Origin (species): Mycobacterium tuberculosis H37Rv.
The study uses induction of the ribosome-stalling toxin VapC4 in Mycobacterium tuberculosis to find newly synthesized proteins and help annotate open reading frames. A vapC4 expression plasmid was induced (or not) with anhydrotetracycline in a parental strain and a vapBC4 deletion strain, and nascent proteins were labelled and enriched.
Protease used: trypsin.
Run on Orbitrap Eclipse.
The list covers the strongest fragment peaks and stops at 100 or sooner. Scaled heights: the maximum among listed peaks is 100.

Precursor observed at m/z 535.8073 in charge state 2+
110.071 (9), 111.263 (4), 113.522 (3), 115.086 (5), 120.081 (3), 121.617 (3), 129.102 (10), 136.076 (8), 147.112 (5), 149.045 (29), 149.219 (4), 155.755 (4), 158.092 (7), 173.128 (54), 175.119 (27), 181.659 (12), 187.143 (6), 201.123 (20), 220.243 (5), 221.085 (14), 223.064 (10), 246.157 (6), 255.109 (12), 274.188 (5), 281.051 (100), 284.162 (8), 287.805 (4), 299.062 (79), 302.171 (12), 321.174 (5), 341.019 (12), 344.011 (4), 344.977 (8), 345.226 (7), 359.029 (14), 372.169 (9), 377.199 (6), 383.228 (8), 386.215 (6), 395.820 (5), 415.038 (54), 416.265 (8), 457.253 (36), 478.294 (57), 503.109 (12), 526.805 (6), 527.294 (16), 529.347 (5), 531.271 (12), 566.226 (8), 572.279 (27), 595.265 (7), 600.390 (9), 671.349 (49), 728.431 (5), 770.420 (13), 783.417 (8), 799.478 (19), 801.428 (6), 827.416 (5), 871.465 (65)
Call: DRAQAIAGLR (prob. 99%)
Formula: C44H79N17O14
Theoretical neutral mass: 1069.5992 Da
Precursor error: +0.8 ppm
Share of listed intensity explained: 19%
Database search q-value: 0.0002
Protein: Phenolphthiocerol/phthiocerol polyketide synthase subunit B (ppsB, P9WQE5)
Location: 528-537
Stretches of unproven order: none
Ions assigned: 158.092 -> y(1)-NH3; 175.119 -> y(1); 255.109 -> b(2)-NH3; 345.226 -> y(3); 416.265 -> y(4); 478.294 -> y(9)++; 526.805 -> precursor-H2O++; 527.294 -> precursor-NH3++; 529.347 -> y(5); 600.390 -> y(6); 728.431 -> y(7); 783.417 -> b(8); 799.478 -> y(8)